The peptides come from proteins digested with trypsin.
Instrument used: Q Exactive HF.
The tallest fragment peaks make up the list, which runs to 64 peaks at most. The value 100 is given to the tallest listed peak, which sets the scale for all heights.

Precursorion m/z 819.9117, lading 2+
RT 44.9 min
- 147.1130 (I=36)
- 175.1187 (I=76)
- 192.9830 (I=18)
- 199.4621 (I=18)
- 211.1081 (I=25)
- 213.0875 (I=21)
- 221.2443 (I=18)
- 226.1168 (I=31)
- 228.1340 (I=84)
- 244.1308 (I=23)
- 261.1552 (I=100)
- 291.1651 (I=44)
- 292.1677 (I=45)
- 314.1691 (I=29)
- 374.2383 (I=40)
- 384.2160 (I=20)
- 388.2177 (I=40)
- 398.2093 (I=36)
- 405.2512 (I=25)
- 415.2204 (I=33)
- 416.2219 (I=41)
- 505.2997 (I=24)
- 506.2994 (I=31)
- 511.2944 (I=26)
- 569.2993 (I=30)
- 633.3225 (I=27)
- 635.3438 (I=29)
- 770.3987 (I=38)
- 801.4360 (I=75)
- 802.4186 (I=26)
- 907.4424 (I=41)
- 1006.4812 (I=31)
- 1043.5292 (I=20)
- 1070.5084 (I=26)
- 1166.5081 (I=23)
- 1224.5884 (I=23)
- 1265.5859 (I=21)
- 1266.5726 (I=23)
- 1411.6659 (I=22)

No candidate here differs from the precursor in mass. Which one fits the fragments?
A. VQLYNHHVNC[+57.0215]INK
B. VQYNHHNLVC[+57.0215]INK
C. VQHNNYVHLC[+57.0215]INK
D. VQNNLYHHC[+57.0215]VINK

Pick D, VQNNLYHHC[+57.0215]VINK.

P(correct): 0.99
Assignments:
m/z 147.1130: y1+
m/z 211.1081: b2-NH3+
m/z 228.1340: b2+
m/z 244.1308: y2-NH3+
m/z 261.1552: y2+
m/z 374.2383: y3+
m/z 569.2993: b5+
m/z 770.3987: y6+
m/z 907.4424: y7+
m/z 1006.4812: b8+
m/z 1070.5084: y8+
m/z 1166.5081: b9+
m/z 1265.5859: b10+
m/z 1411.6659: y11+